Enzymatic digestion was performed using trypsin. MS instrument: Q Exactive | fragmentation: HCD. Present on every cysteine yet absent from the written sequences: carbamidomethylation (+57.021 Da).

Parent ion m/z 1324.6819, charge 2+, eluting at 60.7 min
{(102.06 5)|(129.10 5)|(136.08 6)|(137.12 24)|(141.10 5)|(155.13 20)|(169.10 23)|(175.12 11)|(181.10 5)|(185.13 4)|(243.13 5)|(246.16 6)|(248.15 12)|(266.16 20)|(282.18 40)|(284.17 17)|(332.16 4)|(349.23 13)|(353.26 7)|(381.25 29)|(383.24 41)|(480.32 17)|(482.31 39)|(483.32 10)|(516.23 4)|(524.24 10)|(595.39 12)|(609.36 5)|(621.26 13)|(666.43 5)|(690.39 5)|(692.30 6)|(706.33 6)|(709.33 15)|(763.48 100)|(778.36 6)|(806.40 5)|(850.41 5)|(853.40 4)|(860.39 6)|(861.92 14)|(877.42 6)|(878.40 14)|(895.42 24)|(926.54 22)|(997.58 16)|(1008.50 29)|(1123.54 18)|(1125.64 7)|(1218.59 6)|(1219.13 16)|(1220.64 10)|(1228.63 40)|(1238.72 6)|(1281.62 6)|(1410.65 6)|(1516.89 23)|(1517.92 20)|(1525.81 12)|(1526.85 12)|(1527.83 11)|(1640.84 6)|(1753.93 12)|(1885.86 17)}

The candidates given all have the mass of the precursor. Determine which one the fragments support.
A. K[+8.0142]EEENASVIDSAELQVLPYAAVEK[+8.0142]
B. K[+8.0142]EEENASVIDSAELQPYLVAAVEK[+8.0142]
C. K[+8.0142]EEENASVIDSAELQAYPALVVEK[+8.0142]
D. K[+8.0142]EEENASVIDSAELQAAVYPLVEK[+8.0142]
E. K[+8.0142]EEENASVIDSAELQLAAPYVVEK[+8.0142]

(C)
Count of matched b and y ions: 17 for A, 17 for B, 24 for C, 19 for D and 18 for E.

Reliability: very strong
Peak annotations:
102.06: Imm-E
136.08: Imm-Y
137.12: y1-H2O
141.10: int. PA-CO
155.13: y1
169.10: int. PA
185.13: int. AL
243.13: int. EL
248.15: b2-H2O
266.16: b2
282.18: int. PAL
284.17: y2
332.16: int. AYP
381.25: int. PALV
383.24: y3
480.32: int. PALVV
482.31: y4
524.24: b4
595.39: y5
609.36: int. PALVVE
621.26: b5-NH3
666.43: y6
692.30: b6-NH3
709.33: b6
763.48: y7
778.36: b7-H2O
853.40: b16-NH3²⁺
861.92: b16²⁺
877.42: b8-H2O
878.40: b8-NH3
895.42: b8
926.54: y8
997.58: y9
1008.50: b9
1123.54: b10
1125.64: y10
1238.72: y11
1281.62: b12
1410.65: b13
1525.81: y14
1640.84: y15
1753.93: y16
1885.86: b17